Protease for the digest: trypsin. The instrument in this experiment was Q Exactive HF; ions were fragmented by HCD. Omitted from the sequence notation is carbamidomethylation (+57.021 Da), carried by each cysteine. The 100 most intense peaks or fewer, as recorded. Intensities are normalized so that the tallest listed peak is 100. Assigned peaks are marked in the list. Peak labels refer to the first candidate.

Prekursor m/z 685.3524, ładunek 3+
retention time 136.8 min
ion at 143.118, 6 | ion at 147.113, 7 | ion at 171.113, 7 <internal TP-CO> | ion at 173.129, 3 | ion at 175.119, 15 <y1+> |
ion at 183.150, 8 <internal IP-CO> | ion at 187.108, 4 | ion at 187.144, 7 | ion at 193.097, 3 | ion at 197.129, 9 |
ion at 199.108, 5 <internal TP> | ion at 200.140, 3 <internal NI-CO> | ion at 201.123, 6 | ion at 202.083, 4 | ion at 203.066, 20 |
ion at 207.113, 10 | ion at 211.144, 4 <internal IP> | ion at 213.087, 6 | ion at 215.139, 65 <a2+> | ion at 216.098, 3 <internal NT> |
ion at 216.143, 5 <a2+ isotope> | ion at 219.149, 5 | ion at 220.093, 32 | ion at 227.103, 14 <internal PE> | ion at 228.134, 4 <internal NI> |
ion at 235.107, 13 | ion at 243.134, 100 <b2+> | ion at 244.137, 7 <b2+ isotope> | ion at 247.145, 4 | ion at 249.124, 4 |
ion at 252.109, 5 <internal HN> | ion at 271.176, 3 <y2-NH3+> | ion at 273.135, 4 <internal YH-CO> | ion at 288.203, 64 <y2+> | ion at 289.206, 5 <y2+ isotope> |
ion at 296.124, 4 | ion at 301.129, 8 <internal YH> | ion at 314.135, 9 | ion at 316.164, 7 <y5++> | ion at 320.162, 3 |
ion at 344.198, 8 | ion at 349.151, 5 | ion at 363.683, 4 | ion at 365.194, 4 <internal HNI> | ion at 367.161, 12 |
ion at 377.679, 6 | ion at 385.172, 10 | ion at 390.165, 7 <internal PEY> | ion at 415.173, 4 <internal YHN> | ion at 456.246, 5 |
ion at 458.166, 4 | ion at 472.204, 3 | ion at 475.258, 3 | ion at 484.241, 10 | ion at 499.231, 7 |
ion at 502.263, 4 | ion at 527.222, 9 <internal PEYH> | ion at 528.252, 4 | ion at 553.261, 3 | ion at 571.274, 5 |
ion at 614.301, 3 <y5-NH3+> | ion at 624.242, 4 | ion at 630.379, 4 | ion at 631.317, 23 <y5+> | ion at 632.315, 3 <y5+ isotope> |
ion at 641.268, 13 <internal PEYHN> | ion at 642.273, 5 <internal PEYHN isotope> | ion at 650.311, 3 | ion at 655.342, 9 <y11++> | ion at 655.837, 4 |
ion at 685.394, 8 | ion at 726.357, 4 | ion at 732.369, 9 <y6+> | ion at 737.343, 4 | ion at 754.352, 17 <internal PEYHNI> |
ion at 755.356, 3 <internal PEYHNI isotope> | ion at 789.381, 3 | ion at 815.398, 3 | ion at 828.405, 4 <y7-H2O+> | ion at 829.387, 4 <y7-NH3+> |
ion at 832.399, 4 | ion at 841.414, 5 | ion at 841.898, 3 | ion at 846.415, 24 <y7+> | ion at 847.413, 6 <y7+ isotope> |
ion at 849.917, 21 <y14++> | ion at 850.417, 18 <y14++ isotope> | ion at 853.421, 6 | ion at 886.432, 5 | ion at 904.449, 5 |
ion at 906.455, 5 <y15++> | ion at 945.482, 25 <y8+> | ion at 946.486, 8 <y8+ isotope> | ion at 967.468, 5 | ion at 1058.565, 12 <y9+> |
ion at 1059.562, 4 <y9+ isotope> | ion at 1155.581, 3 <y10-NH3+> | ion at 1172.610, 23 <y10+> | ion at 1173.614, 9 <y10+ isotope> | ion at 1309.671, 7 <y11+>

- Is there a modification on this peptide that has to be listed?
  No, none to report.

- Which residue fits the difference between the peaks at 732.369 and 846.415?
  Gap: 114.046 | Match: asparagine (N) | Residue mass: 114.043

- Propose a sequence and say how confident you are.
  1. LEIPEYHNIVNTPMDLR | 99%

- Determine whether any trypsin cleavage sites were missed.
  Missed cleavages: none.

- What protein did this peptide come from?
  Bromo domain-containing protein (bet-2, Q20947, Caenorhabditis elegans), residues 316 to 332.

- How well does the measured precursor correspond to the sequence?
  theoretical_mz=685.3507; error=+2.5 ppm.